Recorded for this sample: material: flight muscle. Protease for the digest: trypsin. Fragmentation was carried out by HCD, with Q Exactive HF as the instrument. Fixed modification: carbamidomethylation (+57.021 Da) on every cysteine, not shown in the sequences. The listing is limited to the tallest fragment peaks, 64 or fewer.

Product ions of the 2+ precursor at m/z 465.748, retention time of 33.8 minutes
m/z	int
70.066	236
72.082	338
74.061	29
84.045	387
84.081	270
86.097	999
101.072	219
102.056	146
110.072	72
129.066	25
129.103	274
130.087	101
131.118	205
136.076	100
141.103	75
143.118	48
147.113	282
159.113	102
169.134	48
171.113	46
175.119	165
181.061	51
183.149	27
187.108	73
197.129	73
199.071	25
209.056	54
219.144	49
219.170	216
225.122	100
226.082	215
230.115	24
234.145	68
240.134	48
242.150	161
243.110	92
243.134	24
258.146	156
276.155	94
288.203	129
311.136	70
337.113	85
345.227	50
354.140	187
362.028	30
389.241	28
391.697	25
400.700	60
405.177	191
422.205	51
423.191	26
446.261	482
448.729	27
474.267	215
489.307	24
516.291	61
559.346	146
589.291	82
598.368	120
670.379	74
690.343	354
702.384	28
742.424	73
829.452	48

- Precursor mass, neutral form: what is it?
  929.481 Da, from (m/z − 1.00728) × 2.

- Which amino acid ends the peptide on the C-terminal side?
  Lysine (K).

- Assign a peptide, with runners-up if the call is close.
  1. ENQIGLEK	0.99

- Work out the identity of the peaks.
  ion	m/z
imm L/I	86.097
y4	446.261
imm E-H2O	84.045
y1	147.113
y1-H2O	129.103
imm K-NH3	84.081
imm Q	101.072
b2-H2O	226.082
b3-H2O	354.140
y2-H2O	258.146
y5	559.346
a1	102.056
y1-NH3	130.087
y2	276.155
y6-NH3	670.379
y3	389.241

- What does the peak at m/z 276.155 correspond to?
  It is y2 at m/z 276.155: the last 2 residues (EK), charge 1+.

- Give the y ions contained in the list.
  y1, y2, y3, y4 and y5.

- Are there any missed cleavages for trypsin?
  No missed sites.